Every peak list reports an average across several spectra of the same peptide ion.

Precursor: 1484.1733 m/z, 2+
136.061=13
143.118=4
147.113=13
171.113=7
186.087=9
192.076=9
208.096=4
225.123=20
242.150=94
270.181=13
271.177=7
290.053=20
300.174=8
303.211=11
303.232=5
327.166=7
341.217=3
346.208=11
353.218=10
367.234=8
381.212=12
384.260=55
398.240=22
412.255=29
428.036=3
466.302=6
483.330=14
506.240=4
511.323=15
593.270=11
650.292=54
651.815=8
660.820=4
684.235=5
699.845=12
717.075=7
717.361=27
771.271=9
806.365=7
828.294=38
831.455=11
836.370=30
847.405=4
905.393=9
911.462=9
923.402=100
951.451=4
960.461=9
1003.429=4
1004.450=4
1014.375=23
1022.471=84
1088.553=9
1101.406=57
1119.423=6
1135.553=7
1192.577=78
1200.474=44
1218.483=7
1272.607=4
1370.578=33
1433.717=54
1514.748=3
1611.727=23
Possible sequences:
1. DSCQGDSGGPVVC[+57.0215]SGKLQGIVSWGSGCAQK, probability 0.90
Modified residues: carbamidomethylation on C13 | Chemical formula: C121H195N37O44S3 | Monoisotopic mass: 2966.3321 Da | Explained intensity: 43% | Cleavages seen: 11 of 29 | Order not shown by the fragments: D1-K16, L17-Q18, G26-C27, A28-Q29
Peak labels: 147.113 y1 | 270.181 GIV internal | 346.208 y3 | 353.218 GPVV internal | 398.240 QGIV internal | 412.255 LQGI internal | 506.240 y5 | 593.270 y6 | 650.292 y7 | 836.370 y8 | 905.393 y9-H2O | 923.402 y9 | 1022.471 y10 | 1135.553 y11 | 1192.577 y12 | 1433.717 y14

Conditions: The sample was obtained from Escherichia coli. The spectra were recorded with HCD fragmentation.